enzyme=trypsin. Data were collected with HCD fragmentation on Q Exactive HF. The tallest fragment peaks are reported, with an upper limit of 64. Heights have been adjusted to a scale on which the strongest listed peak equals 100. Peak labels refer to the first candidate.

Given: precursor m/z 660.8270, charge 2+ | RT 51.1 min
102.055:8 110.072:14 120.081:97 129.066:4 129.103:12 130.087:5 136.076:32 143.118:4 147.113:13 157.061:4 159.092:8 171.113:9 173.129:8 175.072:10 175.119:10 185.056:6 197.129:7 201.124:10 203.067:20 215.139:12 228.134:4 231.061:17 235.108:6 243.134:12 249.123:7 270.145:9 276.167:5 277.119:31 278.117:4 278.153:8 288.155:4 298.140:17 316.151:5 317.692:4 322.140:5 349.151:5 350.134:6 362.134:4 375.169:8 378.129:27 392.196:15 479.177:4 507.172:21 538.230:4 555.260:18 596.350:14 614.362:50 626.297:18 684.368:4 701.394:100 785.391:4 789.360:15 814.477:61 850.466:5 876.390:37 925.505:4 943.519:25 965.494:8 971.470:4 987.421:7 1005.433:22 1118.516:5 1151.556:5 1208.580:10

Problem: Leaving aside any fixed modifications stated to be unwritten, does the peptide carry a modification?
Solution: No.

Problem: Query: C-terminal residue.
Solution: R = arginine.

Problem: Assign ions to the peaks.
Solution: 175.119: y1+, 276.167: y2+, 614.362: y5+, 701.394: y6+, 814.477: y7+, 943.519: y8+, 231.061: b2+, 378.129: b3+, 507.172: b4+, 596.350: y5-H2O+, 684.368: y6-NH3+, 925.505: y8-H2O+, 203.067: a2+, 350.134: a3+, 479.177: a4+, 173.129: internal IS-CO, 201.124: internal IS, 215.139: internal EI-CO, 243.134: internal EI, 249.123: internal FE-CO, 277.119: internal FE, 102.055: E immonium, 120.081: F immonium

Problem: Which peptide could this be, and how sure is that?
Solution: DDFEISPIQTR - 0.99

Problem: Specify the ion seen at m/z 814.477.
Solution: Ion y7+ is the peak at m/z 814.477: the last 7 residues (ISPIQTR), charge 1+.

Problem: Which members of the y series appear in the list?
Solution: y1, y2, y5, y6, y7 and y8.

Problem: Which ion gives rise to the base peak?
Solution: m/z 701.394 is identified as y6+, representing the last 6 residues (SPIQTR), charge 1+.